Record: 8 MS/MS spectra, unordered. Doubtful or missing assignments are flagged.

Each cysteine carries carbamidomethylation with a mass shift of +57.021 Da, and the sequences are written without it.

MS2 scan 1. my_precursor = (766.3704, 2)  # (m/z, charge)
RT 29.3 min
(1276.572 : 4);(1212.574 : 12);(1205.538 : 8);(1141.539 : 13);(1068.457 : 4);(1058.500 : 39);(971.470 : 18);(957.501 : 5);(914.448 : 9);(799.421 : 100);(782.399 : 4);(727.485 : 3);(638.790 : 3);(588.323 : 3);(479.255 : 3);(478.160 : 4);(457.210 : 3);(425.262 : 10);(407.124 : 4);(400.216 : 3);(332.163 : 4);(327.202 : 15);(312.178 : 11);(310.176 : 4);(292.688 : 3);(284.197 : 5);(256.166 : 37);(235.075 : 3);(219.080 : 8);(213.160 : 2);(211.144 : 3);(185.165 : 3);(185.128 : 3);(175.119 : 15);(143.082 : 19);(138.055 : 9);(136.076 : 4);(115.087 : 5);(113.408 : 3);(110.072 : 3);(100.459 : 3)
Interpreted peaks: y1 +R (175.119), y2 +H (312.178), y3 +L (425.262), y4 +Y (588.323), y6 +PN (799.421), y6++ (400.216), y7 +D (914.448), y8 +G (971.470), y9 +S (1058.500), y10 +M[Oxidation] (1205.538), y11 +A (1276.572), y11++ (638.790), b1 +[Carbamyl]-V (143.082), b2 +L (256.166), b3 +A (327.202), y6-NH3 (782.399), y10-CH4SO (1141.539), y11-CH4SO (1212.574), a1 (115.087), internal-LA (185.128), internal-AM[Oxidation] (219.080), internal-M[Oxidation]S (235.075), internal-LAM[Oxidation] (332.163), internal-M[Oxidation]SGD (407.124), imm H (110.072), imm Y (136.076)
Call: [Carbamyl]-VLAM[Oxidation]SGDPNYLHR
Reliability: 0.80
Measured neutral mass: 1530.726 Da

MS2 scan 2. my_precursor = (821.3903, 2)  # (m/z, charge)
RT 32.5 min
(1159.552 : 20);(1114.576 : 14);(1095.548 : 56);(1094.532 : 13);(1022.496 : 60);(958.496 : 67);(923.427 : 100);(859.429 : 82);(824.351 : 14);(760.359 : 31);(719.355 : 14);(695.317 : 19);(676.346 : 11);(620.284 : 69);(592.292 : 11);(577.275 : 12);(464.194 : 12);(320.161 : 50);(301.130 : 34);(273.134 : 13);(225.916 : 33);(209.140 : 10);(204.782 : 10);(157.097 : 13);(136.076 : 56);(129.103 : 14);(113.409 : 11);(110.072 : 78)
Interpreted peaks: y7 (695.317), y8 +E (824.351), y9 +V (923.427), y10 +V (1022.496), y11 +H (1159.552), b1 +[Carbamyl]-I (157.097), b2 +Y (320.161), b4 +YH (620.284), b5 +V (719.355), y8-CH4SO (760.359), y9-CH4SO (859.429), y10-CH4SO (958.496), a1 (129.103), a4 (592.292), internal-YH-CO (273.134), internal-YH (301.130), internal-YYH (464.194), imm H (110.072), imm Y (136.076)
Call: [Carbamyl]-IYYHVVETGSM[Oxidation]GAR
Reliability: 0.85
Calculated mass: 1640.7617 Da | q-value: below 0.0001 | Protein match: Transmembrane 9 superfamily member 2 (Tm9sf2, P58021) | Measured neutral mass: 1640.766 Da

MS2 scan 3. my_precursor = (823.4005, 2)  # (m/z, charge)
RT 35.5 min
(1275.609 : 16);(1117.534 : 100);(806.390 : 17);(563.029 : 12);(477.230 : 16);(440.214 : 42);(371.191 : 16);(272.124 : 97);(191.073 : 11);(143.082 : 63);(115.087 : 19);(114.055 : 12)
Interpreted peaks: y5 (477.230), y8 +SIE (806.390), y11 +PDV (1117.534), y13 +SA (1275.609), b1 +[Carbamyl]-V (143.082), b2 +E (272.124), b3 +V (371.191), b4-H2O (440.214), a1 (115.087)
Call: [Carbamyl]-VEVSAPDVSIEGSEGK
Reliability: 0.40
Measured neutral mass: 1644.786 Da

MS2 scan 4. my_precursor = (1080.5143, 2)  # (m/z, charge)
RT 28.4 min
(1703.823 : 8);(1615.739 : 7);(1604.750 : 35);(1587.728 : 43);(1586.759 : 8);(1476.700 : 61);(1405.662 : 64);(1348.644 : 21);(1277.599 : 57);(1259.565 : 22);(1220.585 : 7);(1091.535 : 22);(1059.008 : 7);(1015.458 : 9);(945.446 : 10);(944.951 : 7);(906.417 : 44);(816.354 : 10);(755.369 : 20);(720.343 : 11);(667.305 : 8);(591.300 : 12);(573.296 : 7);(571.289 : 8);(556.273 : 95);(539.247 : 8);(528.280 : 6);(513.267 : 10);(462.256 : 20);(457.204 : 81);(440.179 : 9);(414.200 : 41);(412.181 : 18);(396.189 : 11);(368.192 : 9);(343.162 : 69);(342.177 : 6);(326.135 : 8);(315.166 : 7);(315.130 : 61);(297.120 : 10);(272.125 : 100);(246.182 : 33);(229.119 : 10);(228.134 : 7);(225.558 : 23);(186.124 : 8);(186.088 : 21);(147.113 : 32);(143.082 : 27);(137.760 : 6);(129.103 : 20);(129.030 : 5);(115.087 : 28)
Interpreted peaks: y1 +K (147.113), y2 +V (246.182), y4 +SE (462.256), y5 +E (591.300), y6 +E (720.343), y7 +W (906.417), y9 +GK (1091.535), y10 +E (1220.585), y11 +G (1277.599), y12 +A (1348.644), y13 +G (1405.662), y14 +A (1476.700), y15 +Q (1604.750), y16 +V (1703.823), y18++ +AN (944.951), b1 +[Carbamyl]-V (143.082), b2 +E (272.125), b3 +A (343.162), b4 +N (457.204), b5 +V (556.273), b7 +QA (755.369), y1-H2O (129.103), y15-H2O (1586.759), y15-NH3 (1587.728), b4-NH3 (440.179), b5-NH3 (539.247), b6-NH3 (667.305), a1 (115.087), a3 (315.166), a5 (528.280), internal-AN (186.088), internal-GK (186.124), internal-VQ (228.134), internal-EV (229.119), internal-EAN-H2O (297.120), internal-EAN (315.130), internal-NVQ (342.177), internal-EANV (414.200), y18++ 13C (945.446)
Call: [Carbamyl]-VEANVQAGAGEGKWEESEVK
Reliability: 0.75
Measured neutral mass: 2159.014 Da

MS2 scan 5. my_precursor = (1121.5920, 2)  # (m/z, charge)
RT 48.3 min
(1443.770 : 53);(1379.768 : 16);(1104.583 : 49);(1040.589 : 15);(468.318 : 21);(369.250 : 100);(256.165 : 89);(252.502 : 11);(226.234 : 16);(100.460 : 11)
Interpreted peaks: y9 (1104.583), y12 +PEL (1443.770), b2 +[Carbamyl]-VL (256.165), b3 +I (369.250), b4 +V (468.318), y9-CH4SO (1040.589), y12-CH4SO (1379.768)
Call: [Carbamyl]-VLIVSEDPELPYM[Oxidation]RPPLSK
Reliability: 0.40
Measured neutral mass: 2241.169 Da

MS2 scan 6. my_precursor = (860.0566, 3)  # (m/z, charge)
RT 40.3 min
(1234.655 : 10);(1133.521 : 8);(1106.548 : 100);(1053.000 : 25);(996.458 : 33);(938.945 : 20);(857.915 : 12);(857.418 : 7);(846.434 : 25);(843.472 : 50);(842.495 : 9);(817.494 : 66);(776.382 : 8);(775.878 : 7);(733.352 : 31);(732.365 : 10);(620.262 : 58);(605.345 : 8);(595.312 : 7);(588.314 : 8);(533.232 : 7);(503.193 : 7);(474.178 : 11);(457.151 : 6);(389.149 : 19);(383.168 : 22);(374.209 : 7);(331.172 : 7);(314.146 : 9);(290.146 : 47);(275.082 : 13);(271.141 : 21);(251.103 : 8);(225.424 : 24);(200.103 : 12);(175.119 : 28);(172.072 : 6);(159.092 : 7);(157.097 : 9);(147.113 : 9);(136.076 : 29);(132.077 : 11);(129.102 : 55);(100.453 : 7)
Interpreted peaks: y1 +R (175.119), y2 +D (290.146), y5 +GAD (533.232), y6 +S (620.262), y7 +I (733.352), y8 +L (846.434), y10 +PY (1106.548), y11 +K (1234.655), y14++ +GGD (732.365), y15++ +S (775.878), y16++ +Y (857.418), y17++ +Y (938.945), y18++ +D (996.458), y19++ +I (1053.000), b2 +[Carbamyl]-GV (200.103), b3 +N (314.146), b4 +C (474.178), b4-NH3 (457.151), internal-YS (251.103), internal-NC (275.082), internal-PYL (374.209), internal-CID (389.149), internal-NCID (503.193), imm Y (136.076), y15++ 13C (776.382), y16++ 13C (857.915)
Call: [Carbamyl]-GVNCIDYYSGGDKPYLISGADDR
Reliability: 0.75
Measured neutral mass: 2577.148 Da

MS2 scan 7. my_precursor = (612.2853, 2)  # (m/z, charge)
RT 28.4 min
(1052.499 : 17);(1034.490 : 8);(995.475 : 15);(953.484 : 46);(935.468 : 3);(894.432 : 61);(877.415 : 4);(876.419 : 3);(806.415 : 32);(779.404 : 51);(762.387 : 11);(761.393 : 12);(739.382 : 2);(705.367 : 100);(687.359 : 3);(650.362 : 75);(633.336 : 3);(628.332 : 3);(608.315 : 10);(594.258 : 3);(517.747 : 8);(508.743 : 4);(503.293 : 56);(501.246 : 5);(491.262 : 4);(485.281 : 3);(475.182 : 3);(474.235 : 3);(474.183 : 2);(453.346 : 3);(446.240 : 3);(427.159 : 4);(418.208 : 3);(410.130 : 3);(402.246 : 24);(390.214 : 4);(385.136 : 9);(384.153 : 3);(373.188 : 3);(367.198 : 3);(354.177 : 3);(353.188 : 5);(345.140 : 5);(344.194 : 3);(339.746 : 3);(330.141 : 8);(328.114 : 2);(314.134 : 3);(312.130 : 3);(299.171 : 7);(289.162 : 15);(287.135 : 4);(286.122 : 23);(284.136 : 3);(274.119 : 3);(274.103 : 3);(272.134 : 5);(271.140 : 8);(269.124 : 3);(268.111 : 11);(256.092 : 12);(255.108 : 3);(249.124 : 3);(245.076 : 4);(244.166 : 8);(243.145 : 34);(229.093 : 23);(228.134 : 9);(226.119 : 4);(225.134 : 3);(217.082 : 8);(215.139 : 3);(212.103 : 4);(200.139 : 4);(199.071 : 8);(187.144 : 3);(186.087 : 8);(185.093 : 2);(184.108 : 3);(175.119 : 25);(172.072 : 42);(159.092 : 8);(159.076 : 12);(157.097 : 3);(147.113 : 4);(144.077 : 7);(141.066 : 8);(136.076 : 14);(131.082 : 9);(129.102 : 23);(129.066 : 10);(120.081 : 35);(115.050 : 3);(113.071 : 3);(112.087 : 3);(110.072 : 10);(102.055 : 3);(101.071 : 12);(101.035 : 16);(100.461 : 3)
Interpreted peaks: y1 +R (175.119), y2 +N (289.162), y3 +L (402.246), y4 +T (503.293), y5 +F (650.362), y6 +E (779.404), y7 +D (894.432), y8 +T (995.475), y9 +G (1052.499), b1 +[Carbamyl]-G (101.035), b2 +A (172.072), b3 +G (229.093), b4 +T (330.141), y2-NH3 (272.134), y4-H2O (485.281), y5-NH3 (633.336), y6-H2O (761.393), y7-H2O (876.419), y9-H2O (1034.490), y9-H2O++ (517.747), b4-H2O (312.130), b5-H2O (427.159), a2 (144.077), internal-AG-CO (101.071), internal-AG (129.066), internal-GT-CO (131.082), internal-GT-H2O (141.066), internal-GT (159.076), internal-TL-CO (187.144), internal-TD-H2O (199.071), internal-LN-CO (200.139), internal-TL (215.139), internal-TD (217.082), internal-LN (228.134), internal-DE (245.076), internal-FT (249.124), internal-GTD-H2O (256.092), internal-GTD (274.103), internal-AGTD (345.140), imm E (102.055), imm R-NH3 (112.087), imm F (120.081)
Call: [Carbamyl]-GAGTDEFTLNR
Reliability: 0.90
Calculated mass: 1222.5578 Da | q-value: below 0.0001 | Protein match: Annexin A3 (Anxa3, O35639) | Measured neutral mass: 1222.556 Da

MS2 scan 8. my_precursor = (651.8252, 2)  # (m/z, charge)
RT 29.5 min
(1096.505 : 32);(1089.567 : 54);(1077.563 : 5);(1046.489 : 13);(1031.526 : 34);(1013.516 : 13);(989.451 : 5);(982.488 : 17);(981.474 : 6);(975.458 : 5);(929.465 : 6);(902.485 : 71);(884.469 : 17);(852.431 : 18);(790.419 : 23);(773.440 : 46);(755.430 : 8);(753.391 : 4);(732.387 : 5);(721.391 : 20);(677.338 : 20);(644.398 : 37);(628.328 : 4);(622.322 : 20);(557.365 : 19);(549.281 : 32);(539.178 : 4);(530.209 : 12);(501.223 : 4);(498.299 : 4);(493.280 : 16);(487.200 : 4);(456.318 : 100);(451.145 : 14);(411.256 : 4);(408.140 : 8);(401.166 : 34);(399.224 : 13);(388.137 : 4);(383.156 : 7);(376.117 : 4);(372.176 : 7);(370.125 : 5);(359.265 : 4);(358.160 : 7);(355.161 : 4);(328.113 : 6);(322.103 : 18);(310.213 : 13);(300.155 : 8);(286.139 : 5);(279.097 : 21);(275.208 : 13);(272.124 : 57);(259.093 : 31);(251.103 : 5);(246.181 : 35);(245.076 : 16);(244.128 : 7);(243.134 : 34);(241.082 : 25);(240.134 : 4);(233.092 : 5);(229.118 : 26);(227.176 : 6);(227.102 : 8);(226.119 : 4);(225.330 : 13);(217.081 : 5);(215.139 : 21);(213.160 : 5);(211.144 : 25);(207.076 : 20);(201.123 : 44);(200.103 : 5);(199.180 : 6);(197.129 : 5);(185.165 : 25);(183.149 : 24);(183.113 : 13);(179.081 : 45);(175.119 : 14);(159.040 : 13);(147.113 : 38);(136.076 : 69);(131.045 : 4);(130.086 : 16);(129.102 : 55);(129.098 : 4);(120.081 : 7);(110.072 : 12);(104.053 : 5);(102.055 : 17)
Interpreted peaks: y1 +K (147.113), y2 +V (246.181), y3 +I (359.265), y4 +P (456.318), y5 +T (557.365), y6 +S (644.398), y7 +E (773.440), y8 +E (902.485), y9 +E (1031.526), b1 +[Carbamyl]-D (159.040), b2 +L (272.124), b3 +E (401.166), b4 +E (530.209), y1-H2O (129.102), y1-NH3 (130.086), y7-H2O (755.430), y8-H2O (884.469), y9-H2O (1013.516), b3-H2O (383.156), a1 (131.045), a2 (244.128), internal-STP (286.139), internal-PIV (310.213), internal-EEE-H2O (370.125), internal-LEE (372.176), internal-EEE (388.137), internal-STPI (399.224), internal-LEEE (501.223), imm E (102.055)
Call: [Carbamyl]-DLEEESTPIVK
Reliability: 0.85
Calculated mass: 1301.6351 Da | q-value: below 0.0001 | Measured neutral mass: 1301.636 Da

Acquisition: organism=Mus musculus. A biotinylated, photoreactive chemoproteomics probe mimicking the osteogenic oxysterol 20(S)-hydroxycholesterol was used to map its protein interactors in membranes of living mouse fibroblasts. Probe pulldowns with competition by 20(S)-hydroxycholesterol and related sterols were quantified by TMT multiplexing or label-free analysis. Biotinylated probe pulldowns from NIH3T3 cell lysates; on-bead reduction, alkylation and trypsin digestion; C18 stage-tip desalting; TMT6/TMT10 labelling or label-free; Orbitrap Eclipse with real-time search and Q Exactive HF. Experimental condition: strain: NIH3T3; material: cell lysate; extract: biotinylated 20(S)-hydroxycholesterol probe pulldown. Protease used: trypsin. Method used for fragmentation: HCD.